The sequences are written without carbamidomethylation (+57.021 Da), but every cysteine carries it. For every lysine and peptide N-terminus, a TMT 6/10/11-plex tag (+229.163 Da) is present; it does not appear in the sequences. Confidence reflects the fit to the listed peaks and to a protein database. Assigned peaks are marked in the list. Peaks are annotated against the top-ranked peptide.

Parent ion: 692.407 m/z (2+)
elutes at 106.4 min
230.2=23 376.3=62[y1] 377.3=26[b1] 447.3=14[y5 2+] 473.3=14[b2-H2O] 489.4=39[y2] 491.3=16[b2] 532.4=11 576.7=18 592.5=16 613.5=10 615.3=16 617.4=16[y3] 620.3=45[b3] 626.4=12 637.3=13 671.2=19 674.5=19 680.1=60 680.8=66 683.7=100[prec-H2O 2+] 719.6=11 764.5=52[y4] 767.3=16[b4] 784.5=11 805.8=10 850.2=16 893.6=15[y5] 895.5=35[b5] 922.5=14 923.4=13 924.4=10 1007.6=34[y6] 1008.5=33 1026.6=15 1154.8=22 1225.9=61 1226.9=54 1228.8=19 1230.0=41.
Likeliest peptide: FNEFQLK 99%
Modifications: only the fixed ones | Intensity explained: 44% | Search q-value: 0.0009 | Organism: Paratrimastix pyriformis | Neutral mass: 1382.799 Da

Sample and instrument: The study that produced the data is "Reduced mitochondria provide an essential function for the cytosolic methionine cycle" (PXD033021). Organism: Paratrimastix pyriformis. Recorded for this sample: material: cells; tmt channels: differential centrifugation subcellular fractions (LOPIT). Enzymatic digestion was performed using trypsin. Spectra from Orbitrap Fusion, fragmentation method CID. MS2 resolution: low (0.5 m/z tolerance).